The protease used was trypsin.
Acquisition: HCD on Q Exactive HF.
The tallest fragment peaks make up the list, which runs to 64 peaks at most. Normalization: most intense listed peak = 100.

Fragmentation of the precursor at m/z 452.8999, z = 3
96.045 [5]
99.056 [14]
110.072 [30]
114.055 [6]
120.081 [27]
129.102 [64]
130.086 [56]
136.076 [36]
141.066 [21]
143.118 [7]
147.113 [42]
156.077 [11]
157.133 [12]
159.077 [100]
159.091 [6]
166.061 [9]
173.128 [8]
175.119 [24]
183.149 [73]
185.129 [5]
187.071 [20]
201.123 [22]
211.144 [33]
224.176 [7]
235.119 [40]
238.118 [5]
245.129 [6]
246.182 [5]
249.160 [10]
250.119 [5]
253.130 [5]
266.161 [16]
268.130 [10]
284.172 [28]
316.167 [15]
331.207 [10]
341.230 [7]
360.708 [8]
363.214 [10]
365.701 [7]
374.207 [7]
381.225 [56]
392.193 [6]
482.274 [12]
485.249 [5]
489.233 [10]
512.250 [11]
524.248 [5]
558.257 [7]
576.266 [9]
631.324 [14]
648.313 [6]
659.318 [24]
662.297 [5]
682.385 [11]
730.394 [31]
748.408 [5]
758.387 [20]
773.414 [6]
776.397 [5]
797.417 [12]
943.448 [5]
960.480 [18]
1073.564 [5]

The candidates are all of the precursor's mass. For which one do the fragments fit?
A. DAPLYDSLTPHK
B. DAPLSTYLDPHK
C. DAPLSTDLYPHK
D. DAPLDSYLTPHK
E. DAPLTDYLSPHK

A, sequence DAPLYDSLTPHK.

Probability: 99%
Peak labels:
imm H 110.072
y1-H2O 129.102
y1-NH3 130.086
imm Y 136.076
y1 147.113
a2 159.077
b2 187.071
y2-H2O 266.161
y2 284.172
y3-H2O 363.214
int(PLY) 374.207
y3 381.225
y4 482.274
int(PLYD) 489.233
int(PLYDS) 576.266
y6 682.385
y7 797.417
y8-NH3 943.448
y8 960.480
y9 1073.564